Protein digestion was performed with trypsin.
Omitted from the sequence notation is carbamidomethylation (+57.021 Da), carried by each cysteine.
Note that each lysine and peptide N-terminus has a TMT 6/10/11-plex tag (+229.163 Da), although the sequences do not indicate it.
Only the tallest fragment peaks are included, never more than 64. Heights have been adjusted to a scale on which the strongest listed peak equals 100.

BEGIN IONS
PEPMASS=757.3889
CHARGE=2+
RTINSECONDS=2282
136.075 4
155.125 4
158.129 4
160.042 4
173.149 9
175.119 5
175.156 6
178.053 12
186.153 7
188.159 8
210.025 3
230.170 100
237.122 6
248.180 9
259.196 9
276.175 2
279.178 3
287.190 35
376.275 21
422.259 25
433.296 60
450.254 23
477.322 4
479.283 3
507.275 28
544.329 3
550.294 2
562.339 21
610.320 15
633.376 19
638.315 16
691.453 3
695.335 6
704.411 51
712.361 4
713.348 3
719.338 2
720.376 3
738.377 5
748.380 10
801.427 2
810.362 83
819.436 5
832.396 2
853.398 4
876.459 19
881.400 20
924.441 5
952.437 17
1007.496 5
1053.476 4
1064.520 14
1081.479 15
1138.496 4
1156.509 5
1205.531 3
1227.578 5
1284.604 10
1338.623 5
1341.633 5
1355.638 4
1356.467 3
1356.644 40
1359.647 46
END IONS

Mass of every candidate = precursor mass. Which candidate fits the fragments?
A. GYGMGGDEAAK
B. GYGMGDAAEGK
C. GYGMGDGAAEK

Answer: B (GYGMGDAAEGK). Counting the matched b and y ions gives 12 for A, 20 for B and 14 for C.

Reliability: 99%
Marked peaks: cleaved tag 230.170, b6 810.362, y2 433.296, y5 704.411, b1 287.190, b3 507.275, a2 422.259, b2 450.254, y1 376.275, y3 562.339, b7 881.400, y4 633.376, y7 876.459, b8 952.437, b4 638.315, b9 1081.479, a4 610.320, y9 1064.520, precursor-H2O^2 748.380, a1 259.196, b5 695.335, y10 1227.578, y8 1007.496, a8 924.441, y6 819.436, Y immonium 136.075, a9 1053.476, b10 1138.496, y3-H2O 544.329, a3 479.283, y6-H2O 801.427